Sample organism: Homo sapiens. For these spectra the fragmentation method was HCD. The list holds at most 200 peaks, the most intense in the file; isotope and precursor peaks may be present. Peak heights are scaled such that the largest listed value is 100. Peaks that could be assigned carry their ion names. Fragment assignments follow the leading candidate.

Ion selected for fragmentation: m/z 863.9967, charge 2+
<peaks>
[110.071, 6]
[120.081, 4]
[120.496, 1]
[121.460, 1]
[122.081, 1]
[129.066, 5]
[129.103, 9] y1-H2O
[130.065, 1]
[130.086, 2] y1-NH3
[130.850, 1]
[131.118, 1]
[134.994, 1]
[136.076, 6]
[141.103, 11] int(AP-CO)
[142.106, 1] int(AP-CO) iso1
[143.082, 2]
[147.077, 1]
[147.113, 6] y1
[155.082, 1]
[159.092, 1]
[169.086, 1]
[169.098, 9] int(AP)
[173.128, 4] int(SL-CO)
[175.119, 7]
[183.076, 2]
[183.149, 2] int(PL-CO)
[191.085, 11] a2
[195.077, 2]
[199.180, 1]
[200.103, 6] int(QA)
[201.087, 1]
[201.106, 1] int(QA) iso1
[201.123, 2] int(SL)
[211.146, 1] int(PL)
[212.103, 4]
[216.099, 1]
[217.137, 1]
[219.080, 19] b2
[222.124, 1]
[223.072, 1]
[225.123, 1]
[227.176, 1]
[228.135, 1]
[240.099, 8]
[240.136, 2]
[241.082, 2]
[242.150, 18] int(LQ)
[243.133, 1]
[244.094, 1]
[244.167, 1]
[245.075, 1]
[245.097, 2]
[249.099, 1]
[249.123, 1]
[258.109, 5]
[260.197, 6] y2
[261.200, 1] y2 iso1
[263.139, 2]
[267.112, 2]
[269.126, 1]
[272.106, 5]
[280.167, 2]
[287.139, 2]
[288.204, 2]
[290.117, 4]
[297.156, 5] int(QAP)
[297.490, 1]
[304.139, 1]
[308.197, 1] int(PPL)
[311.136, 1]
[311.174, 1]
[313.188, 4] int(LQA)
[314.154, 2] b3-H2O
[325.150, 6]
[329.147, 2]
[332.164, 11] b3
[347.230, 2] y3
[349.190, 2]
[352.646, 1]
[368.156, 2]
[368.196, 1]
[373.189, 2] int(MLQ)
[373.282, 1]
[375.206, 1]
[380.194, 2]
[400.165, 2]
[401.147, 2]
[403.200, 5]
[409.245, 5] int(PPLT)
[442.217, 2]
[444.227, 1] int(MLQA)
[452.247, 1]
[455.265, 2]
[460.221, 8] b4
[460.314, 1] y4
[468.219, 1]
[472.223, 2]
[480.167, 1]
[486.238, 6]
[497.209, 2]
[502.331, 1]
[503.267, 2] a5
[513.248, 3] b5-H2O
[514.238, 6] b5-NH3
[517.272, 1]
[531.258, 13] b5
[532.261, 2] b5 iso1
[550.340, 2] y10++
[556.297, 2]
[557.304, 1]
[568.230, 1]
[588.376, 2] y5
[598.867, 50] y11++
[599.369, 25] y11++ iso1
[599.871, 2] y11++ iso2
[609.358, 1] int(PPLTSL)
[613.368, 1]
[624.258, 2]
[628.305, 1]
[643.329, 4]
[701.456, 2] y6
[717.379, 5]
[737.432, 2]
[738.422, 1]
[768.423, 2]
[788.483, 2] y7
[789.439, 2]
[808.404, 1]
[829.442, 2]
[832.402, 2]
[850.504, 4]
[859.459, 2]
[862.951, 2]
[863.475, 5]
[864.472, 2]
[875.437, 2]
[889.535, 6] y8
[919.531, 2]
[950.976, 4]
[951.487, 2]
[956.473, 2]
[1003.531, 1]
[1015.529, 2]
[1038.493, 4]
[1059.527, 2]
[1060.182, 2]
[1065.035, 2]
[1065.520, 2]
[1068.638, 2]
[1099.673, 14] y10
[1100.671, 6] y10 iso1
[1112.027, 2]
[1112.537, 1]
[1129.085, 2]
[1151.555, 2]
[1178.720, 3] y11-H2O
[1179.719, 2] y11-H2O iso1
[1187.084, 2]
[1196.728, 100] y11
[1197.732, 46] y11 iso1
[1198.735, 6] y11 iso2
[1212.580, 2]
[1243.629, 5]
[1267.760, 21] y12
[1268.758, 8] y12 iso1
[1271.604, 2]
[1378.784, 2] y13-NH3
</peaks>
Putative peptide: SMLQAPPLTSLQLSLK
Match confidence: 99%
Other candidates: -
Mods: none; Elemental formula: C77H135N19O23S; Theoretical neutral mass: 1725.9699 Da; Error: +5.2 ppm; Bonds covered: 13 of 15; Neutral mass: 1725.979 Da; Residues the ladder does not order: S1-M2, P7-L8